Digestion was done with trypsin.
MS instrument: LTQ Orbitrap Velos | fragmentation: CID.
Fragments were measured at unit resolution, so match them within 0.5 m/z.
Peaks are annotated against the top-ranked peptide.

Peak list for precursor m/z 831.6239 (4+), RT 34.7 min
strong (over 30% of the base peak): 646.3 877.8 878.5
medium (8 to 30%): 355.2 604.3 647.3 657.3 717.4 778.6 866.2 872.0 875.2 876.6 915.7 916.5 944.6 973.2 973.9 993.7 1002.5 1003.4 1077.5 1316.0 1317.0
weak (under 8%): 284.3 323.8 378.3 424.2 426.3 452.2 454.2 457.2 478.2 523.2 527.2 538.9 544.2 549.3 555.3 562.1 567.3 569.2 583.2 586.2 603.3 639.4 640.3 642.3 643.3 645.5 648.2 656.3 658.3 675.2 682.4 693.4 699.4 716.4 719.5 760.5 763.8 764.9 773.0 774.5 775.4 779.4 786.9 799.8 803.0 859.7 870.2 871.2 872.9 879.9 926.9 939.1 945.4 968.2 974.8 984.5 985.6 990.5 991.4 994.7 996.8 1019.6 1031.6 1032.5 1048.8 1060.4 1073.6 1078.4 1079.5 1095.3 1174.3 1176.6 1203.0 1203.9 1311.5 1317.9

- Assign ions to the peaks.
  - y2 +VR[+10.0083], 284.3
- y4 +GH, 478.2
- y5 +A, 549.3
- y6 +P, 646.3
- y8 +TQ, 875.2
- y9 +D, 990.5
- y10 +S, 1077.5
- y11 +V, 1176.6
- y25 2+, 1316.0
- y25 3+, 877.8
- y26 3+ +I, 915.7
- y27 3+ or b19 2+, 944.6
- b20 2+ or y29 3+, 1002.5
- y6 13C, 647.3
- y9 13C, 991.4
- y10 13C, 1078.4

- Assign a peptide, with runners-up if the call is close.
  SGSSSSSIPESQSNHSNQSDSGVSDTQPAGHVR[+10.0083]
Reliability: firm

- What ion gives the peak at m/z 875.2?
  The signal at m/z 875.2 corresponds to y8, namely the last 8 residues (TQPAGHVR), charge 1+.

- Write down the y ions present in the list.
  y2, y4, y5, y6, y8, y9, y10, y11, y25 and y26.

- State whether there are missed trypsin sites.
  No site was missed.

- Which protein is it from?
  Ras-associated and pleckstrin homology domains-containing protein 1 (RAPH1, Q70E73), residues 536 to 568.